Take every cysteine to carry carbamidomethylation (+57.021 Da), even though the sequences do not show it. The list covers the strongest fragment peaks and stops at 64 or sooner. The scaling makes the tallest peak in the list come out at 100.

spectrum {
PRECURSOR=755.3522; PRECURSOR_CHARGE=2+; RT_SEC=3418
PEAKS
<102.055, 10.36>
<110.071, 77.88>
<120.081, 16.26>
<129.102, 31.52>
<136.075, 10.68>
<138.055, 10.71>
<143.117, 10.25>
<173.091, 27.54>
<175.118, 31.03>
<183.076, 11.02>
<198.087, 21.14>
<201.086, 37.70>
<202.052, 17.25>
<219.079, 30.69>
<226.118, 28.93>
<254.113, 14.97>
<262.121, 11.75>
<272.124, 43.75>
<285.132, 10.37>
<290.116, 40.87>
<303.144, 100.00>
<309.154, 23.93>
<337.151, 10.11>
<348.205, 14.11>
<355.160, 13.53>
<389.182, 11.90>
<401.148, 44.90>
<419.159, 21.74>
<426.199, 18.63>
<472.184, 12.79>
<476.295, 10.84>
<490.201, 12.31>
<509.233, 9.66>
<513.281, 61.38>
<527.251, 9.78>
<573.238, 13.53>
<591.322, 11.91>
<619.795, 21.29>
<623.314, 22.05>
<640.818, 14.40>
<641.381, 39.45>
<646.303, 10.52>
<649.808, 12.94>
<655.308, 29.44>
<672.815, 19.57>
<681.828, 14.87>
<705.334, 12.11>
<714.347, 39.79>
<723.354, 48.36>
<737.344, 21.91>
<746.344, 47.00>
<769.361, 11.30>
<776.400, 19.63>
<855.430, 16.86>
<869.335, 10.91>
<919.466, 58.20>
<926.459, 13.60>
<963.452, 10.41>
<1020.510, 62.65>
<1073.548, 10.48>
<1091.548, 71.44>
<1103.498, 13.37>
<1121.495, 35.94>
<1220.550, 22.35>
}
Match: EAAM[Oxidation]ATYDKPIHF - probable, 90%
Elemental formula: C68H100N16O21S; Explained intensity: 70%; Bonds covered: 9 of 12; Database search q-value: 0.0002; Protein match: Dihydrolipoyl dehydrogenase (AXG93_2015s1160, A0A176W2X0); Taxon: Marchantia polymorpha; Precursor neutral mass: 1508.690 Da
Peak annotations: 102.055 a1 | 110.071 imm(H) | 120.081 imm(F) | 136.075 imm(Y) | 173.091 a2 | 183.076 b2-H2O | 201.086 b2 | 219.079 int AM[Oxidation] | 254.113 b3-H2O | 272.124 b3 | 285.132 y2-H2O | 290.116 int AAM[Oxidation] | 303.144 y2 | 348.205 int PIH | 355.160 b4-CH4SO | 401.148 b4-H2O | 419.159 b4 | 426.199 b5-CH4SO | 472.184 b5-H2O | 476.295 int KPIH | 490.201 b5 | 513.281 y4 | 573.238 b6-H2O | 619.795 y10 2+ | 623.314 y11-CH4SO 2+ | 641.381 y5 | 646.303 y11-H2O 2+ | 655.308 y11 2+ | 672.815 b12 2+ | 681.828 y12-H2O 2+ | 723.354 precursor-CH4SO 2+ | 746.344 precursor-H2O 2+ | 869.335 b8 | 919.466 y7 | 1020.510 y8 | 1073.548 y9-H2O | 1091.548 y9

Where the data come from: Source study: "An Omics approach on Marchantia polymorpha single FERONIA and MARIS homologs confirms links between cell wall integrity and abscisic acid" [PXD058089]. Sample source (organism): Marchantia polymorpha. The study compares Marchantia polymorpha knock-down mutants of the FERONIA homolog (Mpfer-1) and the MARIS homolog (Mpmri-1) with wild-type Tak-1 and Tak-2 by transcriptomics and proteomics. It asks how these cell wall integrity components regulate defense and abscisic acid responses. The sample: run type: fraction series; material: thallus with rhizoids; pooled conditions: Tak-1, Tak-2, Mpfer-1, Mpmri-1; extract: strong cation exchange fractionation; fraction: SCX fraction 8. Protease used: trypsin. The fragmentation method was HCD, and the measurements were made on Q Exactive Plus.